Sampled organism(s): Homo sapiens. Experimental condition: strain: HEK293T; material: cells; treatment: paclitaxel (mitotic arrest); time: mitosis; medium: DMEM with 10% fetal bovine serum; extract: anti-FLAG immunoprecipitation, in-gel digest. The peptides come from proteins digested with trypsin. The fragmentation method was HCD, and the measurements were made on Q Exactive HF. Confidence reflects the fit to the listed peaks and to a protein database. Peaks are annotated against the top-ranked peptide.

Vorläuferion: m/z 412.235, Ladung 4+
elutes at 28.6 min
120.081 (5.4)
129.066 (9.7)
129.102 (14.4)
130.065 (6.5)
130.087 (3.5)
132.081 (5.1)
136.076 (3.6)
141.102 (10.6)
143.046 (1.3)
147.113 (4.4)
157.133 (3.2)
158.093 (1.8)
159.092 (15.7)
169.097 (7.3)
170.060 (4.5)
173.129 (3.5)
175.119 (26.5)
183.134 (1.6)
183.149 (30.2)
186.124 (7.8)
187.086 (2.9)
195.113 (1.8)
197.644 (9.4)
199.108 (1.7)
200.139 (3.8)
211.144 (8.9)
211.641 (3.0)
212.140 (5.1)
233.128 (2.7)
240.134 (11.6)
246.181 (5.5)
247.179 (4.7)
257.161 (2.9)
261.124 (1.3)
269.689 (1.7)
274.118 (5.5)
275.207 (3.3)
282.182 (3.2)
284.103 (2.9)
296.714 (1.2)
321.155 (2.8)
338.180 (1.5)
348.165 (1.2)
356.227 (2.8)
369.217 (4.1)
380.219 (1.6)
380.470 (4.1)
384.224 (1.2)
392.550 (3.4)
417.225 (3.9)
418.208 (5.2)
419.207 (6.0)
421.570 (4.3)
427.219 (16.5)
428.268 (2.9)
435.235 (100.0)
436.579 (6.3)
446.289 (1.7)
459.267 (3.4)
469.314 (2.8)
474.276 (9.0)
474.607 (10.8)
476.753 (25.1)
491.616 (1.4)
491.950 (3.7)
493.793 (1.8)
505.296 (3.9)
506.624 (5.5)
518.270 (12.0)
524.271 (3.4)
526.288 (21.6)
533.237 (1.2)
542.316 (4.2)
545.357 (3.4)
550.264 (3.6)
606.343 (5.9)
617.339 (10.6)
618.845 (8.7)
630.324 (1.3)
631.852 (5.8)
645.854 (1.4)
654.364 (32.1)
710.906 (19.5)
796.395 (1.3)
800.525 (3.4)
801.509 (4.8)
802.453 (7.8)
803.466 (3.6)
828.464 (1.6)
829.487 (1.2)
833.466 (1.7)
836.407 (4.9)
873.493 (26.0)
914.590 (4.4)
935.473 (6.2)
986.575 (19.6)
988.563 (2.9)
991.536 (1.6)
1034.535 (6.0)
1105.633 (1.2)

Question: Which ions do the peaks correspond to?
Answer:
y1 +R: 175.119
y2 +Y: 338.180
y3 +P: 435.235
y4 +D: 550.264
y6^2 +FR: 427.219
y7^2 +V: 476.753
y8^2 +V: 526.288
y9^2 +K(+57.02): 618.845
y10^2 +A: 654.364
y10^3: 436.579
y11^2 +L: 710.906
y11^3: 474.276
y12^3 +P: 506.624
y12^4: 380.219
b2 +GA: 129.066
b11^2: 606.343
y1-NH3: 158.093
y2-NH3: 321.155
y3-H2O: 417.225
y3-NH3: 418.208
y4-NH3: 533.237
y6-NH3: 836.407
y7-NH3: 935.473
y8-NH3: 1034.535
y10-NH3^2: 645.854
internal AP-CO: 141.102
internal AP: 169.097
internal PL-CO: 183.149
internal PL: 211.144
internal PY-CO: 233.128
internal AK(+57.02): 257.161
internal PY: 261.124
internal APL: 282.182
internal AK(+57.02)V: 356.227
internal LAK(+57.02)V: 469.314
internal VFRD: 518.270
immonium F: 120.081
immonium Y: 136.076
y11^3 iso1: 474.607

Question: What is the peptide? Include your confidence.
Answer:
1. GAPLAK(+57.02)VVFRDPYR (probable)